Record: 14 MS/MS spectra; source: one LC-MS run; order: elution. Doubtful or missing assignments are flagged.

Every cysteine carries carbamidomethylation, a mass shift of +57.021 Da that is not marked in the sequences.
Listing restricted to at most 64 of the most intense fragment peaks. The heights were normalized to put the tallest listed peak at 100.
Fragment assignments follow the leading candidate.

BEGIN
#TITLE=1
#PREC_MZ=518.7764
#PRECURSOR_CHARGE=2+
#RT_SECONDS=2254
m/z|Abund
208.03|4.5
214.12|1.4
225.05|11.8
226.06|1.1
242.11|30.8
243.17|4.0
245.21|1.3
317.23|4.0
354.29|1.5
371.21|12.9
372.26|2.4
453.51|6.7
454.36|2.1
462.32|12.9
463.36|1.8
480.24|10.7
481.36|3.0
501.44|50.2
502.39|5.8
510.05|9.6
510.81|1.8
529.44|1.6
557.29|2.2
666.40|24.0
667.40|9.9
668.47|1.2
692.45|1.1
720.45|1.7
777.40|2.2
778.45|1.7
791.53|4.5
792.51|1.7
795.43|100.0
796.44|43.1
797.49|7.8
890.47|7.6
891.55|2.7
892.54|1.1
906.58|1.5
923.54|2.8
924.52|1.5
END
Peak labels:
ion	m/z
b2-NH3	225.05
b2	242.11
y2	317.23
b3	371.21
b3+i	372.26
y3-H2O or y6²⁺	462.32
y3	480.24
y3+i	481.36
prec-H2O²⁺	510.05
b4	557.29
y4	666.40
y4+i	667.40
y5-H2O	777.40
y5	795.43
y5+i	796.44
b6	890.47
b6+i	891.55
y6	923.54
y6+i	924.52
ID: LQEWYK(+42.01)K
Match confidence: 99%
Precursor mass error: -0.7 ppm
Matched intensity: 73%
Precursor neutral mass: 1035.538 Da

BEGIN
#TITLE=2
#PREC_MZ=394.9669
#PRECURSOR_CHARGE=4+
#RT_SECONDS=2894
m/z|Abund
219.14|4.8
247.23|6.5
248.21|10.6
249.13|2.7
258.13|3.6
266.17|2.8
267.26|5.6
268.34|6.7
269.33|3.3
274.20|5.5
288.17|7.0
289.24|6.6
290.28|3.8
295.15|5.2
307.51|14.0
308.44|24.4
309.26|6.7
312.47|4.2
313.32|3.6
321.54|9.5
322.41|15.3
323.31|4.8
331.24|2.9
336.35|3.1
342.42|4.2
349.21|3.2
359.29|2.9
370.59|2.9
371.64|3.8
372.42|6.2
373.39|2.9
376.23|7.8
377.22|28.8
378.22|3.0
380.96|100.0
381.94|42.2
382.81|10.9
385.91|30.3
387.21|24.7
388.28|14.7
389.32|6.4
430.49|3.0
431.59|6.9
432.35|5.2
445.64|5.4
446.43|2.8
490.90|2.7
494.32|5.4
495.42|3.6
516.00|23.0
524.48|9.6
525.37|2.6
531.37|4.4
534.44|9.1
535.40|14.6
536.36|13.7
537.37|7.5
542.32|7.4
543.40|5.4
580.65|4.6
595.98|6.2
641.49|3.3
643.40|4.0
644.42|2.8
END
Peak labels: no ion series assigned
ID: none found
Precursor neutral mass: 1575.838 Da

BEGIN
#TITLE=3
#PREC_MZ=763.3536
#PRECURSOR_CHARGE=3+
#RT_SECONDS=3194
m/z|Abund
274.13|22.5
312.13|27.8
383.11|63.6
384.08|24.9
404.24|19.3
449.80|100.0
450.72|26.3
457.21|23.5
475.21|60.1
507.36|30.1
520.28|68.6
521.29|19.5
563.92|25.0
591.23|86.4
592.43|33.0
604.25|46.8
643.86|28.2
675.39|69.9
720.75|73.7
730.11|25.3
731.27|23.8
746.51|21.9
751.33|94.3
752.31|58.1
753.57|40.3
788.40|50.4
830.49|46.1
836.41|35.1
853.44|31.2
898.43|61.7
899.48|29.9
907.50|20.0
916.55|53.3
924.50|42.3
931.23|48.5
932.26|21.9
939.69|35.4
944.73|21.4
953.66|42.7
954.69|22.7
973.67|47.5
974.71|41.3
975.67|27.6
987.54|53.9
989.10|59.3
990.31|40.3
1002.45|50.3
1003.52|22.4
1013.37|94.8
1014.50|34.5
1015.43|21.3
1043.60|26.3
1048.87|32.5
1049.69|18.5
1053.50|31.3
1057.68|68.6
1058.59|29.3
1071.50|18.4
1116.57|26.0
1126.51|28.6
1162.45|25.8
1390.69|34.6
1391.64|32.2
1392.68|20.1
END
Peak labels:
ion	m/z
y2	312.13
y3	383.11
y7²⁺	449.80
y8²⁺	507.36
y4	520.28
y4+i	521.29
y9²⁺	563.92
y5	591.23
y5+i	592.43
y10²⁺	643.86
y12²⁺	730.11
y6	751.33
y6+i	752.31
b8	830.49
y7	898.43
y7+i	899.48
b9	931.23
b9+i	932.26
b17²⁺	953.66
y17²⁺	973.67
b18²⁺	989.10
b10	1002.45
b10+i	1003.52
y8	1013.37
y8+i	1014.50
b19²⁺	1057.68
y19-NH3²⁺ or y19-H2O²⁺	1071.50
y9	1126.51
b11	1162.45
b13	1390.69
b13+i	1391.64
ID: EGRPFSGVTACLDFCAHAHR
Match confidence: 99%
Precursor mass error: +0.6 ppm
Matched intensity: 56%
Precursor neutral mass: 2287.039 Da

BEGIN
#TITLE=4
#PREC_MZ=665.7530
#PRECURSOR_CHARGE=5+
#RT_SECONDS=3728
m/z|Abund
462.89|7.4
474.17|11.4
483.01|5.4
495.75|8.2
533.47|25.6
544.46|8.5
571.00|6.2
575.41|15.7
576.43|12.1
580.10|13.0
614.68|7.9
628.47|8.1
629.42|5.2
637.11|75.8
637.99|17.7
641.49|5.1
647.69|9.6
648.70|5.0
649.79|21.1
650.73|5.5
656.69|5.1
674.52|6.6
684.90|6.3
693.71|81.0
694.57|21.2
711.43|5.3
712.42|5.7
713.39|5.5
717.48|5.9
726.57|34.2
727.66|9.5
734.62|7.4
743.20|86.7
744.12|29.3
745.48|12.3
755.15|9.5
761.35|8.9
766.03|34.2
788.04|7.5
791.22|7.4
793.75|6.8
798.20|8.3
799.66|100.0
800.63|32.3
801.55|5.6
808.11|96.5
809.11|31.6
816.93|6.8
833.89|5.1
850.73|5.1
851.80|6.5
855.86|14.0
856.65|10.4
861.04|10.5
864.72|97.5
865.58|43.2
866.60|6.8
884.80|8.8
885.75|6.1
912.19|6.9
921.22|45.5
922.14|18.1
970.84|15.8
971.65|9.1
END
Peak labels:
ion	m/z
y4	474.17
y15³⁺	533.47
y10²⁺	544.46
y5	575.41
y11²⁺	580.10
y12²⁺	637.11
b17³⁺	647.69
y6	674.52
y13²⁺	693.71
b6-H2O	712.42
b13²⁺	726.57
y14²⁺	743.20
y7	745.48
y15²⁺	799.66
b14²⁺	808.11
b23³⁺	861.04
b15²⁺	864.72
b24³⁺	884.80
b16²⁺	921.22
b17²⁺	970.84
ID: HKAEYTPHVDTGDYIIVLNADKVAVTGNKR
Match confidence: 99%
Precursor mass error: +0.7 ppm
Matched intensity: 60%
Precursor neutral mass: 3323.729 Da

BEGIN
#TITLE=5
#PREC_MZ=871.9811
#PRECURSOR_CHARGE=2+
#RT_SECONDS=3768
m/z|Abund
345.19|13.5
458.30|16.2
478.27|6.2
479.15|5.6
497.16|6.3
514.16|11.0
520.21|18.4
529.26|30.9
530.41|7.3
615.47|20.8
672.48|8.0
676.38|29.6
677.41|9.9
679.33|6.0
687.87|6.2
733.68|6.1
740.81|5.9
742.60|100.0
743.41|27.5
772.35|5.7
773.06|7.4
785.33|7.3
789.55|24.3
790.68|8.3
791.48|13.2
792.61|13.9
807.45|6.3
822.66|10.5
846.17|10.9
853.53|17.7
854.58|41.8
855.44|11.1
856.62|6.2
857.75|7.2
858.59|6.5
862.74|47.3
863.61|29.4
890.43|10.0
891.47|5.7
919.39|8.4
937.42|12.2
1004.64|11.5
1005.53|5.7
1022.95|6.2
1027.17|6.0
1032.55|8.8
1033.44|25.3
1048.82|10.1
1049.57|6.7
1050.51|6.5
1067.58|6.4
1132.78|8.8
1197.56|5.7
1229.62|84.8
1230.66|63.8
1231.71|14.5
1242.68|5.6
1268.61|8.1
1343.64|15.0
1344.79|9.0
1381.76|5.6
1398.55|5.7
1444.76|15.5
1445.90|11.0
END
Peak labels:
ion	m/z
y2	345.19
y3	458.30
b5-NH3	497.16
b5	514.16
y4	529.26
y4+i	530.41
y10²⁺	615.47
y11²⁺	672.48
y5	676.38
y5+i	677.41
y6	789.55
y6+i	790.68
b8	853.53
prec-H2O²⁺	862.74
y7	890.43
y7+i	891.47
b9-NH3	937.42
y8	1004.64
y8+i	1005.53
b10	1067.58
y9	1132.78
b11-NH3	1197.56
y10	1229.62
y10+i	1230.66
b12-NH3	1268.61
y11	1343.64
y11+i	1344.79
b13-NH3	1381.76
b13	1398.55
y12	1444.76
y12+i	1445.90
ID: QAVTNPQNTLFAIK(+42.01)R
Match confidence: 99%
Precursor mass error: +0.1 ppm
Matched intensity: 54%
Precursor neutral mass: 1741.948 Da

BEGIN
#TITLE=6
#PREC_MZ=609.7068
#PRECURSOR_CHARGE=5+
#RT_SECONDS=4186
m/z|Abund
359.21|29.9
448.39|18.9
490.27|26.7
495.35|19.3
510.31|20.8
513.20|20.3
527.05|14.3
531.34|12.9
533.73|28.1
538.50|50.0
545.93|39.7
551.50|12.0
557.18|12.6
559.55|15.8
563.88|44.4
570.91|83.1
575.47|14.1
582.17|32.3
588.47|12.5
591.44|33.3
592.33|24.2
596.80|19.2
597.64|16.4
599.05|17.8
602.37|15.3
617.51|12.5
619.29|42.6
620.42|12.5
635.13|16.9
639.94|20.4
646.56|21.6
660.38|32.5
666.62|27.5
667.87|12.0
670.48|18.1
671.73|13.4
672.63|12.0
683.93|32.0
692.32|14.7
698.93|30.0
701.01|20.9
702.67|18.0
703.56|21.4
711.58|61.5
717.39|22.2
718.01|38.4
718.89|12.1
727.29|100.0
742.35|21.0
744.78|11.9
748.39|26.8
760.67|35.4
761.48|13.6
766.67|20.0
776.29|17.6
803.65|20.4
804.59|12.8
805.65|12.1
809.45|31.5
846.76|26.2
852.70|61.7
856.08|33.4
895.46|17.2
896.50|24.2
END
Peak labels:
ion	m/z
y3	359.21
y4	490.27
y5	619.29
y5+i	620.42
b17³⁺	660.38
b11²⁺	670.48
y6	748.39
b21³⁺	809.45
y7	895.46
ID: TDKVYYHHTGHIGGIK(+42.01)QATFEEMIAR
Match confidence: 45%
Next best: TDK(+42.01)VYYHHTGHIGGIKQATFEEMIAR, probability 45%
The peaks do not settle the modification site.
Precursor neutral mass: 3043.498 Da

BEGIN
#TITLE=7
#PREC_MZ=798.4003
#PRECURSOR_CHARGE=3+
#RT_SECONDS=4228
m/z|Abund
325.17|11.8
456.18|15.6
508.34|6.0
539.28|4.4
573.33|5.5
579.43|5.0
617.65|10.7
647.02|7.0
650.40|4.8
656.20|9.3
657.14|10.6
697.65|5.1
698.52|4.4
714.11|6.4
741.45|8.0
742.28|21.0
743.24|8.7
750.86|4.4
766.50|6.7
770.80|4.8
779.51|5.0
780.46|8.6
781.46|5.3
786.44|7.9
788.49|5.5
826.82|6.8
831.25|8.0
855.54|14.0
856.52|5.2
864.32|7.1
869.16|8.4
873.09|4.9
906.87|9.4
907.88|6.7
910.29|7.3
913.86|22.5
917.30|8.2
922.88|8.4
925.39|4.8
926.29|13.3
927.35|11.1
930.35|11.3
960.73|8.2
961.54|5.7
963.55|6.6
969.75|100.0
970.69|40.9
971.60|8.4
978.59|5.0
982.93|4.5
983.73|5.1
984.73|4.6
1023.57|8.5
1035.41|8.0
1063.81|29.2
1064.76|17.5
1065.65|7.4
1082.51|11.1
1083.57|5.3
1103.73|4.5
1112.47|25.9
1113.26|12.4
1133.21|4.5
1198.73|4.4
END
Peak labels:
ion	m/z
b3	325.17
b4	456.18
y11²⁺	656.20
y6	742.28
y6+i	743.24
b7	766.50
y13²⁺	770.80
y7 or y15-NH3²⁺	855.54
y17²⁺	969.75
y19²⁺	1063.81
b10	1082.51
b10+i	1083.57
y20²⁺	1112.47
y10	1198.73
ID: K(+42.01)PGMPNVSNDLSQKLYATMEK
Match confidence: 95%
Precursor mass error: +1.0 ppm
Matched intensity: 40%
Precursor neutral mass: 2392.179 Da

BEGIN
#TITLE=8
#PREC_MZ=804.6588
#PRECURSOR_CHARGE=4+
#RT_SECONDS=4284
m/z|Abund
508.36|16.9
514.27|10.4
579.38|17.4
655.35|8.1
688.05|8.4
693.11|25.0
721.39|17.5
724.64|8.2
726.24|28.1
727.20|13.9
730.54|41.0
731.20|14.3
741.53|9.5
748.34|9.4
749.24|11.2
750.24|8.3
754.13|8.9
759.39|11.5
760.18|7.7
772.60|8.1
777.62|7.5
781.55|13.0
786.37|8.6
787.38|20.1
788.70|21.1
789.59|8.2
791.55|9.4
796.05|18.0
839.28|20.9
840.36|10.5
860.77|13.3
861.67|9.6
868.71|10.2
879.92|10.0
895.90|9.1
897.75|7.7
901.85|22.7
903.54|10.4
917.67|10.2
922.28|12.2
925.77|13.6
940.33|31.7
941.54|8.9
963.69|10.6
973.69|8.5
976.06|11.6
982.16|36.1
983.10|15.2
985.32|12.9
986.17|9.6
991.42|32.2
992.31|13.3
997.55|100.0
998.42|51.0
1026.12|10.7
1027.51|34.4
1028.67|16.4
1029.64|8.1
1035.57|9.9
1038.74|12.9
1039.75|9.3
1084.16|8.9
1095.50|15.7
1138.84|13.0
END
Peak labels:
ion	m/z
y4	508.36
b5	514.27
y5	579.38
b7-H2O	721.39
y6	726.24
y6+i	727.20
b19³⁺	730.54
y7	839.28
y7+i	840.36
y15²⁺ or b15²⁺	860.77
b16²⁺	917.67
y8	940.33
b9	997.55
b9+i	998.42
y9	1027.51
y9+i	1028.67
b18²⁺	1038.74
b20²⁺	1138.84
ID: LLGDDPKEEEKLESHLQNLSTLM(+15.99)APTYK
Match confidence: 90%
Precursor mass error: -0.2 ppm
Matched intensity: 45%
Precursor neutral mass: 3214.606 Da

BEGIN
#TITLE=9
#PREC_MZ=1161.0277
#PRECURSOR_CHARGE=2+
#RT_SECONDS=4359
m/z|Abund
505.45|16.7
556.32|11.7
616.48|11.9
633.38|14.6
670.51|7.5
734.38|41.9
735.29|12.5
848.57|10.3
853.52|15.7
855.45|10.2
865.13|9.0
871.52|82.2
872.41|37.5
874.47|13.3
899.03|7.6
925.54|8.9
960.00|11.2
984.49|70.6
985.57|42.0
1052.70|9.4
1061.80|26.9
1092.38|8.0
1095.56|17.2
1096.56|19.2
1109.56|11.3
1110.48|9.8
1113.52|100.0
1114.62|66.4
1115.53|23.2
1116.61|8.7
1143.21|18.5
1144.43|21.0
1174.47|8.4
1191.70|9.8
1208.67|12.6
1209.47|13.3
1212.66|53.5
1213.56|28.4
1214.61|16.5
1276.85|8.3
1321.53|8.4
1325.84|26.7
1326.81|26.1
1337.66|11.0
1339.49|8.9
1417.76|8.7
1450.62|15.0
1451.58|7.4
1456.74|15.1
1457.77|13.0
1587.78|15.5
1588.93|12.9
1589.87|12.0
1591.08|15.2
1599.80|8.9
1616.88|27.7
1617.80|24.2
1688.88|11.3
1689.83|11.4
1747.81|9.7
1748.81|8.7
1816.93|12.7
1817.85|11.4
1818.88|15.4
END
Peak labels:
ion	m/z
y4	505.45
b5-H2O	556.32
y5	633.38
y6	734.38
y6+i	735.29
y7-H2O	853.52
y7	871.52
y7+i	872.41
y14²⁺	874.47
y8	984.49
y8+i	985.57
y17²⁺	1061.80
b9-NH3	1092.38
y9-H2O	1095.56
y9-NH3	1096.56
b9	1109.56
b9+i	1110.48
y9	1113.52
y9+i	1114.62
b10-NH3	1191.70
b10	1208.67
y10	1212.66
y10+i	1213.56
y11	1325.84
y11+i	1326.81
b11	1337.66
b12	1450.62
b12+i	1451.58
y12	1456.74
y12+i	1457.77
b13	1587.78
b13+i	1588.93
y13-NH3	1599.80
y13	1616.88
y13+i	1617.80
b14	1688.88
b14+i	1689.83
y14	1747.81
y14+i	1748.81
b15	1816.93
b15+i	1817.85
ID: AQWSTMCMLVELHTQSQDR
Match confidence: 99%
Precursor mass error: +0.4 ppm
Matched intensity: 78%
Precursor neutral mass: 2320.041 Da

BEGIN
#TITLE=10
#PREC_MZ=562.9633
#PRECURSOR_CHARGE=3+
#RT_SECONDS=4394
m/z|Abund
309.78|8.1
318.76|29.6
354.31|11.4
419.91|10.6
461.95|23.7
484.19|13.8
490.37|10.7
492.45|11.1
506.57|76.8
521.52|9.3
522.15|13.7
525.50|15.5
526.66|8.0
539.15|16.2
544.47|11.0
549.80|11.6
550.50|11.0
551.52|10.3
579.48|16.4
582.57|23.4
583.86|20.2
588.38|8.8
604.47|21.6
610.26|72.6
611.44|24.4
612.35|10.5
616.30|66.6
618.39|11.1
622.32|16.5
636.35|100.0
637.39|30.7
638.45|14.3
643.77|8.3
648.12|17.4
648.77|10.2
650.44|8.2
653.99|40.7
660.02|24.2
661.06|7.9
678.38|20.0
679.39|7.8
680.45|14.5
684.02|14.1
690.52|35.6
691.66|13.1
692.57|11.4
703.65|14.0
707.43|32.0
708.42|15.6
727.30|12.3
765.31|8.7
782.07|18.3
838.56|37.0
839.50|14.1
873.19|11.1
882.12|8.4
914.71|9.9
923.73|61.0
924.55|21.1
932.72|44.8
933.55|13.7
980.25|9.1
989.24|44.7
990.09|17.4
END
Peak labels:
ion	m/z
y7²⁺	461.95
y12³⁺	506.57
b6	650.44
y5	678.38
y5+i	679.39
y11²⁺	690.52
b7	765.31
ID: LGHGVWDLMFERVK
Match confidence: 90%
Precursor mass error: -1.8 ppm
Matched intensity: 13%
Precursor neutral mass: 1685.868 Da

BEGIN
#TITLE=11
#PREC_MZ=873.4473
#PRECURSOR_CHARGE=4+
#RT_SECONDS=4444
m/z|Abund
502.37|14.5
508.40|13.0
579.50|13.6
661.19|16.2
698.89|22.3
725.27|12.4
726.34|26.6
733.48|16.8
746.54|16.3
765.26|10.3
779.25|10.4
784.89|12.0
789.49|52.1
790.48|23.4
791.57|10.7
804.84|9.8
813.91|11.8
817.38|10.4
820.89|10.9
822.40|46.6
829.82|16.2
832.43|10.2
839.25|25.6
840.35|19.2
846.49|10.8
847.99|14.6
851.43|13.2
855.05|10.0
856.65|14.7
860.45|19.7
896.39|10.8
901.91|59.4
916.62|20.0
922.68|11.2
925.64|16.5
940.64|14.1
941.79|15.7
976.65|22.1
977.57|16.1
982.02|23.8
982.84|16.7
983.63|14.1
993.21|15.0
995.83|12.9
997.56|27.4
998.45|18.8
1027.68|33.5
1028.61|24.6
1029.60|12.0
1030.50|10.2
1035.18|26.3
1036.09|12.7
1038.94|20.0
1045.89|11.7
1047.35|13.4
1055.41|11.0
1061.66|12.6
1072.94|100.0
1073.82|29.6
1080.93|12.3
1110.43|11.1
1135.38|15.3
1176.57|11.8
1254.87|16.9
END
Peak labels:
ion	m/z
b4	502.37
y4	508.40
y5	579.50
y6	726.34
b7	789.49
b7+i	790.48
b21³⁺ or b14²⁺	822.40
y15²⁺	860.45
y23³⁺	901.91
y8	940.64
b9-NH3 or y26³⁺	997.56
y9	1027.68
y9+i	1028.61
y18²⁺	1045.89
y28³⁺	1072.94
y19²⁺ or b19-H2O²⁺	1110.43
ID: FKLLGDDPKEEEKLESHLQNLSTLM(+15.99)APTYK
Match confidence: 99%
Precursor mass error: -2.9 ppm
Matched intensity: 40%
Precursor neutral mass: 3489.760 Da

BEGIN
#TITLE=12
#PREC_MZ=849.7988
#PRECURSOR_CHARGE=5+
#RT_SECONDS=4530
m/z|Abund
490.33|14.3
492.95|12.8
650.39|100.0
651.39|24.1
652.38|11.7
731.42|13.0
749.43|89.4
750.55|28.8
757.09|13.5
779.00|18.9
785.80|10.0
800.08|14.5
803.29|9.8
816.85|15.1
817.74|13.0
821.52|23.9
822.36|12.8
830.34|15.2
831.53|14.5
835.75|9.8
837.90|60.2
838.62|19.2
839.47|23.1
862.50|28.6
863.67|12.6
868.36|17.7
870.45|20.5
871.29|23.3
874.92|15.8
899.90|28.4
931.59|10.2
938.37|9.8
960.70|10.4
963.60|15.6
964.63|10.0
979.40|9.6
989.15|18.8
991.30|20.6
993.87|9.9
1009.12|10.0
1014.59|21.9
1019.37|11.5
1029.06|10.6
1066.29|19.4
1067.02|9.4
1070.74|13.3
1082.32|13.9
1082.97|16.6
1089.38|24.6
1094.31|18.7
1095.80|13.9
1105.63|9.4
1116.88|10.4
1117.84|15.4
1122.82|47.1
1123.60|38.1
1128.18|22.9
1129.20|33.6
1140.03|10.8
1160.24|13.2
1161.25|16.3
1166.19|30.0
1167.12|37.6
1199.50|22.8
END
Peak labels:
ion	m/z
y4	490.33
y5	650.39
y5+i	651.39
b7 or y6-H2O	731.42
y6	749.43
y6+i	750.55
b8	830.34
y7	862.50
y7+i	863.67
b9	931.59
y8	963.60
y8+i	964.63
b18²⁺	989.15
ID: EGRPFSGVTACLDFCAHAHRDLHNM(+15.99)QNGSTLVCTLTR
Match confidence: 90%
Precursor mass error: +1.3 ppm
Matched intensity: 29%
Precursor neutral mass: 4243.958 Da

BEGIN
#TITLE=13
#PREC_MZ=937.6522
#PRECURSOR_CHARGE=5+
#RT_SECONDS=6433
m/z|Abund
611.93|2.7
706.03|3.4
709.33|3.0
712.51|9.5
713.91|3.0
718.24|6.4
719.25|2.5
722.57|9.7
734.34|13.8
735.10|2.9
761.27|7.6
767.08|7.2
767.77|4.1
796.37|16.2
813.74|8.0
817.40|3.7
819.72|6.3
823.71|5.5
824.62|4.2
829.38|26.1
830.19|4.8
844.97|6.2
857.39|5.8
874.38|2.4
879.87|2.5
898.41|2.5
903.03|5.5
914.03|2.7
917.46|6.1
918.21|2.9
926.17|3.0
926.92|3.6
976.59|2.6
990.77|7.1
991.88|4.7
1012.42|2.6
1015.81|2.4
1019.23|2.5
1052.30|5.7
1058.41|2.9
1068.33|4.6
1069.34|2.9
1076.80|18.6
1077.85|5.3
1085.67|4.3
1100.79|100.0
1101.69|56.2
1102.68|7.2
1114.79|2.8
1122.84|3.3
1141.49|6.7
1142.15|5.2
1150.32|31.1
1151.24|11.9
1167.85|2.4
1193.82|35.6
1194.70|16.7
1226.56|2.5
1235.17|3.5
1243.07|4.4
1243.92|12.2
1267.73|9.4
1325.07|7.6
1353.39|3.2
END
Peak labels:
ion	m/z
b13²⁺	722.57
b7-H2O or y19³⁺	796.37
b21³⁺	829.38
b19²⁺	1076.80
y18²⁺	1100.79
b20²⁺	1150.32
y19²⁺	1193.82
ID: QATEDRLTSAKELPYFEGDFWPNVLEESIKELEQEEEER
Match confidence: 90%
Precursor mass error: +2.3 ppm
Matched intensity: 41%
Precursor neutral mass: 4683.225 Da

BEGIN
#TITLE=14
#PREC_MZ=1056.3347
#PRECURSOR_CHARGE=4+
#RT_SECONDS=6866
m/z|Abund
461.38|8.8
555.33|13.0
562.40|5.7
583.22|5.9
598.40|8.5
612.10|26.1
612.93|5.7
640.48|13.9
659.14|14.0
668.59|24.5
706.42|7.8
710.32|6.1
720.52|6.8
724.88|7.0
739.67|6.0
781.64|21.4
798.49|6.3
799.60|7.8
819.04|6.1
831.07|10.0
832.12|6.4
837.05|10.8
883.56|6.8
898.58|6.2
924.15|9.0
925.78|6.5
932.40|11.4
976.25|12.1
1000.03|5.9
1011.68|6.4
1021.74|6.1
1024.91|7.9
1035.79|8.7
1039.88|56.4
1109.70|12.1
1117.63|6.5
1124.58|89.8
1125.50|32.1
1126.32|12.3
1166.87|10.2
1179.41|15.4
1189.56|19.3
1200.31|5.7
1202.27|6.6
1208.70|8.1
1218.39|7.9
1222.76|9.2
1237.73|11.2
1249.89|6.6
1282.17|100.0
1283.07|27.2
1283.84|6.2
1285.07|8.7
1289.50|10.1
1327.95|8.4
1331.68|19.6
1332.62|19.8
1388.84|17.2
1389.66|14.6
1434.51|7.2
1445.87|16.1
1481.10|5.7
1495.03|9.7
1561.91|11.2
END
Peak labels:
ion	m/z
b11²⁺	555.33
b12²⁺	612.10
b13²⁺	668.59
b15²⁺	781.64
b16²⁺	831.07
b17²⁺	924.15
b11 or y29³⁺	1109.70
y20²⁺	1124.58
y22²⁺	1282.17
y23²⁺	1331.68
b15	1561.91
ID: AGHTCEAAVIVILILVWEGIPLSLADKLYSELTETLRK
Match confidence: 90%
Precursor mass error: -0.6 ppm
Matched intensity: 37%
Precursor neutral mass: 4221.310 Da

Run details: The protease used was trypsin. Acquisition details: instrument LTQ Orbitrap Elite, fragmentation CID. Expect fragment mass errors of up to 0.5 m/z.